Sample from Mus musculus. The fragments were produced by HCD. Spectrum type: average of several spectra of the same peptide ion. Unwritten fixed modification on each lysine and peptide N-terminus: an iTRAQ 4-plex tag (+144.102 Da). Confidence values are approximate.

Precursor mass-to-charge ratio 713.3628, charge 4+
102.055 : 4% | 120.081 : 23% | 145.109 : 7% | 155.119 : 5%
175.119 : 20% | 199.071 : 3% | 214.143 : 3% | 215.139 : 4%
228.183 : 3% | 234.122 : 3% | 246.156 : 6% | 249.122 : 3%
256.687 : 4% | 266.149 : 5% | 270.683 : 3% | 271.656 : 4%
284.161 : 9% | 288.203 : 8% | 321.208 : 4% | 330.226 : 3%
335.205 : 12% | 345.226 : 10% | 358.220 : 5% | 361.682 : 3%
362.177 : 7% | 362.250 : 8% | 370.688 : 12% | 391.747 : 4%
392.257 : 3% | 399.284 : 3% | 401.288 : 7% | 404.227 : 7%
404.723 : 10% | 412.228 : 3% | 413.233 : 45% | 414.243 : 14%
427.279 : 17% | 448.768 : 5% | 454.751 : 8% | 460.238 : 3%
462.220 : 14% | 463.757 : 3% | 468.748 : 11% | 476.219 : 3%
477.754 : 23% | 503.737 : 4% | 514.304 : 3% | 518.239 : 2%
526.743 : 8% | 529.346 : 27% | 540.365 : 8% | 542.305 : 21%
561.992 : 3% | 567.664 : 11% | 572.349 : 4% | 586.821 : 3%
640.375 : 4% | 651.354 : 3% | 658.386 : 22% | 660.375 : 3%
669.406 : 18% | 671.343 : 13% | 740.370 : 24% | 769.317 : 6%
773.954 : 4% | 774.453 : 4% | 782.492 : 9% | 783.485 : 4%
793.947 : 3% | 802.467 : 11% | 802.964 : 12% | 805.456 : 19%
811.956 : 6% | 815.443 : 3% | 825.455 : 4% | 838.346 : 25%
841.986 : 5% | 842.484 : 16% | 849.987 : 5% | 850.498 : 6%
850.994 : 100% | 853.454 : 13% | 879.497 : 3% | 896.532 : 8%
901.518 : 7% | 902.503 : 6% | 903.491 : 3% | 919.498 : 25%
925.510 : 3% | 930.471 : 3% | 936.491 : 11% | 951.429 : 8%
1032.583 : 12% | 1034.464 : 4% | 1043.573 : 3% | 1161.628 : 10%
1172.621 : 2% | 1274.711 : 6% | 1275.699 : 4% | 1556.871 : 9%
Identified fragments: 175.12 (y1); 288.20 (y2); 401.29 (y3); 529.35 (y4); 658.39 (y5); 805.46 (y6); 919.50 (y7); 1032.58 (y8); 1161.63 (y9); 1274.71 (y10); 773.95 (y11++); 802.47 (y12++); 850.99 (y13++); 567.66 (y13+++); 901.52 (y14++); 246.16 (b1); 345.23 (b2); 769.32 (b5); 640.38 (y5-H2O); 793.95 (y12-NH3++); 841.99 (y13-H2O++); 842.48 (y13-NH3++); 414.24 (b3-H3PO4); 542.31 (b4-H3PO4); 671.34 (b5-H3PO4); 838.35 (b6-H3PO4); 951.43 (b7-H3PO4); 215.14 (int. LT); 330.23 (int. GK); 427.28 (int. PGK); 540.37 (int. PGKL); 572.35 (int. GKLE); 669.41 (int. PGKLE); 782.49 (int. PGKLEI); 102.06 (imm(E)); 120.08 (imm(F)); 145.11 (whole tag); 774.45 (y11++ isotope); 783.49 (int. PGKLEI isotope); 802.96 (y12++ isotope); 1275.70 (y10 isotope)
Peptide matches: {"TVS(+79.97)QES(+79.97)LTPGKLEINFEQLLR": "high"}
Molecular formula: C114[13C]6H202N30[15N]2O43P2
Calculated monoisotopic mass: 2849.4221 Da
Share of listed intensity explained: 59%
Organism: Mus musculus